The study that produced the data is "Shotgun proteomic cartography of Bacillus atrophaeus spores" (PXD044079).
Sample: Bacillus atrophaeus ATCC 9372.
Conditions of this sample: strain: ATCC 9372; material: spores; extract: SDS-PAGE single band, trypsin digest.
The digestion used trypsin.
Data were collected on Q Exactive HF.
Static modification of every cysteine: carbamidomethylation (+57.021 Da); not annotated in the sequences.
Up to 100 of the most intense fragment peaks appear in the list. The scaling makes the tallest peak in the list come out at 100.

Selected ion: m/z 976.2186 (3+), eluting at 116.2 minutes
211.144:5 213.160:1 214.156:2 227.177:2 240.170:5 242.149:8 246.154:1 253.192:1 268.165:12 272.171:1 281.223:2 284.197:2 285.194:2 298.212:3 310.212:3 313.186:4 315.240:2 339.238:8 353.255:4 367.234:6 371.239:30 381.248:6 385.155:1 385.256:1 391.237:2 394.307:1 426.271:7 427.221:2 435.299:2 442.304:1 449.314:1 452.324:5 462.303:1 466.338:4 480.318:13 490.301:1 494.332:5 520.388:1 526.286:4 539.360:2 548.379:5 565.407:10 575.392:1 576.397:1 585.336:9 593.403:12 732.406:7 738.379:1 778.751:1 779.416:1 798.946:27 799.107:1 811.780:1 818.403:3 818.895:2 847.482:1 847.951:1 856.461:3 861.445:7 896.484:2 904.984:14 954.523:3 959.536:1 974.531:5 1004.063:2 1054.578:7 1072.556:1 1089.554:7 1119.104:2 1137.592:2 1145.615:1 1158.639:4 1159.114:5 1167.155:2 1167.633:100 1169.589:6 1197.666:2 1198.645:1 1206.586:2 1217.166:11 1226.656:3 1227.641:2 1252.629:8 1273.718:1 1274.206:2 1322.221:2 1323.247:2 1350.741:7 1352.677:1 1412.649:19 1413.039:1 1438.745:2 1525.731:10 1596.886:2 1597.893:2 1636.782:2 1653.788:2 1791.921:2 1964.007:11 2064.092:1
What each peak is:
internal-PI	211.144
internal-IV	213.160
b2	227.177
internal-LGP	268.165
b3	284.197
internal-PIV	310.212
a4	353.255
internal-GPIV	367.234
y3	371.239
b4	381.248
internal-VPET	427.221
a5	466.338
b5	494.332
internal-PETVV	526.286
a6	565.407
b6-H2O	575.392
b6	593.403
y15++	798.946
y16-NH3++	847.951
y16++	856.461
y17-NH3++	896.484
y17++	904.984
y18++	954.523
y19++	1004.063
y20++	1054.578
y21++	1119.104
y22-H2O++	1158.639
y22-NH3++	1159.114
y22++	1167.633
y11	1197.666
y23++	1217.166
y24++	1273.718
y25++	1322.221
y26++	1350.741
y15	1596.886
y15 isotope	1597.893
y17-NH3	1791.921
Ranked matches:
1. LLGPIVPETVVPN(deam)GSRVPGTPFVLDPVR - 98%
Molecular formula: C135H220N34O38 | Precursor mass error: +0.4 ppm | Share of listed intensity explained: 59% | Cleavages seen: 14 of 27 | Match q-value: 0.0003 | Protein match: 2-methylcitrate dehydratase (prpD, A0ABM5LYS3) | Protein positions: 58-85 | Measured neutral mass: 2925.634 Da | Order not fixed by the main ion series: G14-V17, P18-D25, P26-R28